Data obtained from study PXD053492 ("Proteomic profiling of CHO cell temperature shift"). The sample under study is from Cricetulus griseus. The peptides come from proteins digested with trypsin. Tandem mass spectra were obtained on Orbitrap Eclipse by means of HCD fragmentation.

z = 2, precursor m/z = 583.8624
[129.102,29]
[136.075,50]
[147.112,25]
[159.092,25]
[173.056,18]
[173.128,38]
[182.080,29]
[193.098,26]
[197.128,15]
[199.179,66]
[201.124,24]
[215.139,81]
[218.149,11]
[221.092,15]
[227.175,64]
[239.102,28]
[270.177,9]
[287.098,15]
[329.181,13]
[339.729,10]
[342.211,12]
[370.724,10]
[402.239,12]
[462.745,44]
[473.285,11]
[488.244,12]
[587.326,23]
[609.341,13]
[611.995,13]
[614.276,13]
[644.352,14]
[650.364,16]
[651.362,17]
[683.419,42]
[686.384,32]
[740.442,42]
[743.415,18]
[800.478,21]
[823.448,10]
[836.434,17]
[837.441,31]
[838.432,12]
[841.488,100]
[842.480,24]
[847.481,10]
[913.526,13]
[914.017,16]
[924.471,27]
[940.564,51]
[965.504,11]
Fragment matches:
* 473.285 = y(4)
* 683.419 = y(6)
* 342.211 = y(6)^2+
* 740.442 = y(7)
* 370.724 = y(7)^2+
* 841.488 = y(8)
* 940.564 = y(9)
* 227.175 = b(2)
* 199.179 = a(2)
Peptide call: LLVTGPLALNR
ID confidence: confident, 99%
Lower-ranked matches: -
Mass error: -6.9 ppm
Intensity explained: 31%
Precursor neutral mass: 1165.710 Da
Residues whose order the peaks leave open: P6-L7, A8-R11